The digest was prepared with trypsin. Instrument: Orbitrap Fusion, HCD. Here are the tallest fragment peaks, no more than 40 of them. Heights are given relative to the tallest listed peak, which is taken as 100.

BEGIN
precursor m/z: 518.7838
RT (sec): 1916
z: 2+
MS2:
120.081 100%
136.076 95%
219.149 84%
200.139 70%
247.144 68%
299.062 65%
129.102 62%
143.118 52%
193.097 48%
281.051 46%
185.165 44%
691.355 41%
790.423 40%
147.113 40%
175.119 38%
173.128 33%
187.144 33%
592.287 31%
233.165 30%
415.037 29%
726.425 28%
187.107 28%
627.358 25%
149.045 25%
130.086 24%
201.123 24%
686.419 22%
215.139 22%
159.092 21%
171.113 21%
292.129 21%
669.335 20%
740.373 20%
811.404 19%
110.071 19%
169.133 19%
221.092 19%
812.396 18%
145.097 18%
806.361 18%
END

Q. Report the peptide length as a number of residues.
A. The peptide is 9 residues long.

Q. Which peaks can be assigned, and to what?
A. 120.081 imm F, 175.119 y1, 219.149 a2, 247.144 b2, 592.287 y5, 627.358 y6-CH4SO, 691.355 y6, 726.425 y7-CH4SO, 790.423 y7

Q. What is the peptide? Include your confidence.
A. VFVVNVM[Oxidation]GR (prob. 0.99)

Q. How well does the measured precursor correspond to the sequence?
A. A theoretical m/z of 518.7840 puts the error at -0.5 ppm.